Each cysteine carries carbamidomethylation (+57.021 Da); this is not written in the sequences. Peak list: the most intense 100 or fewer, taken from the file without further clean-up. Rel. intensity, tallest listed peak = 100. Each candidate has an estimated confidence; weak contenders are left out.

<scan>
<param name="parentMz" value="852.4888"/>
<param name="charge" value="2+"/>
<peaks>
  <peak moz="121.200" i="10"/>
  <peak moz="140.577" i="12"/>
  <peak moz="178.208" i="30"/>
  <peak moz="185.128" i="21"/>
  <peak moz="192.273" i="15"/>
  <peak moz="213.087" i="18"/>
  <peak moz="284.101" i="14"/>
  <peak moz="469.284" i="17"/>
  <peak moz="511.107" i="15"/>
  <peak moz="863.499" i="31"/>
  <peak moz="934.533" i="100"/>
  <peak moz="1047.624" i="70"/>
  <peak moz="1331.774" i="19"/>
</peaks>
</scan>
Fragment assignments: y10 (934.533), y11 (1047.624), y9 (863.499), internal-LA (185.128), y14 (1331.774)
Top hit: STLAGNLIAGSIAGFIAK
Probability: 60%
Observed mass: 1702.963 Da

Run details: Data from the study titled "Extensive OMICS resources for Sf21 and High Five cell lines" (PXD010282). The study's record names Spodoptera frugiperda and Trichoplusia ni. Experimental condition: strain: High Five; material: cells; extract: tryptic peptides, high pH reversed-phase prefractionated; method: MaxQuant Andromeda peak list, HCD FTMS. enzyme=trypsin. Fragment m/z values are singly charged equivalents where a charge could be assigned, and as recorded otherwise.